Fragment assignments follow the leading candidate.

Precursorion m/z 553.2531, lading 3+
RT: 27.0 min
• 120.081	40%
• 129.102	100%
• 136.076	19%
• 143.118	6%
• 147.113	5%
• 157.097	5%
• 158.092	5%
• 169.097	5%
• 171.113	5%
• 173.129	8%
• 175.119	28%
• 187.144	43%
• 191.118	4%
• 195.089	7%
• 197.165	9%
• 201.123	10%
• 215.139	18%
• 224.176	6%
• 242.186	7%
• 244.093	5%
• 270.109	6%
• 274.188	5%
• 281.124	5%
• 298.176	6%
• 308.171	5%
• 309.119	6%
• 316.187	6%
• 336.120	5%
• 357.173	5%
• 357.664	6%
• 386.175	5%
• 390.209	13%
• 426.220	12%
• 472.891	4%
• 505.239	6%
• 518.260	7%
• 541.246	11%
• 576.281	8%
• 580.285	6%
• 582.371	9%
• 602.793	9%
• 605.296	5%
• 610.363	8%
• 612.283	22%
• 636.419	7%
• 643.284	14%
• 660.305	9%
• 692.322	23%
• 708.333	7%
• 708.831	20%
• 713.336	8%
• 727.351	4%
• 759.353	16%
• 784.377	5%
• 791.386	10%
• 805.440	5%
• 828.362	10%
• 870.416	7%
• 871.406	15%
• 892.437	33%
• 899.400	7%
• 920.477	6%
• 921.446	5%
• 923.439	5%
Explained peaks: {"120.08": "Imm-F", "136.08": "Imm-Y", "158.09": "y1-17", "175.12": "y1", "195.09": "b2", "244.09": "internal-GDA", "308.17": "b3", "336.12": "internal-YGD", "357.66": "b7^2", "386.18": "b8^2", "426.22": "y3", "541.25": "y4", "612.28": "y5", "643.28": "b6", "759.35": "y6", "828.36": "b9", "871.41": "a10", "899.40": "b10"}
Plausible peptides:
  HGLYGDAGGAFADNHR (99%)
Modified residues: none
Formula: C71H100N24O23
Calculated monoisotopic mass: 1656.7393 Da
Mass error: -1.1 ppm
Backbone bonds with an ion: 11 of 15
Protein match: Glycogen synthase (glgA, Q1DCS0)
Position in protein: 97-112
Precursor neutral mass: 1656.737 Da
Order not shown by the fragments: H1-G2, Y4-D6, N14-H15
Probable co-eluting peptide: TLTVSSDEVR (2+, m/z 553.79): b2 215.14, y2 274.19, b3 316.19, y4 518.26, y6 692.32, y7 791.39, y8 892.44

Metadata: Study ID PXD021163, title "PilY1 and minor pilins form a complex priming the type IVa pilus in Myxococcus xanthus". The specimen is from Myxococcus xanthus DK 1622. Experimental condition: strain: DK1622 derivative. The peptides result from digestion with trypsin. Acquired on Q Exactive.